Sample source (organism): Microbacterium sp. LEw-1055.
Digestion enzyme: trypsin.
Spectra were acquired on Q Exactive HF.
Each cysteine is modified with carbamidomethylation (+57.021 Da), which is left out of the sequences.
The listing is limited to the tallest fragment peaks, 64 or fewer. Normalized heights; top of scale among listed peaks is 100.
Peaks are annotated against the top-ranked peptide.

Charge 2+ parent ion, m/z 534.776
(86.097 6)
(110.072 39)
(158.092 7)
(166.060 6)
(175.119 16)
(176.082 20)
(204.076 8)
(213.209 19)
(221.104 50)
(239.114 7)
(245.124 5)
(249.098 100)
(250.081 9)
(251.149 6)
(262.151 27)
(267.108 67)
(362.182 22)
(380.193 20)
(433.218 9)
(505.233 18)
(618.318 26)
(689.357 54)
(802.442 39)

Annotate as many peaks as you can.
imm. L/I (86.097); imm. H (110.072); y1-NH3 (158.092); y1 (175.119); a2 (239.114); y2-NH3 (245.124); b2-H2O (249.098); internal-HL (251.149); y2 (262.151); b2 (267.108); b3-H2O (362.182); b3 (380.193); b4-H2O (433.218); y4 (505.233); y5 (618.318); y6 (689.357); y7 (802.442)

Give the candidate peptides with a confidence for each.
1. EHLAINESR [secure]

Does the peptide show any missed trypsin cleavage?
Zero missed sites.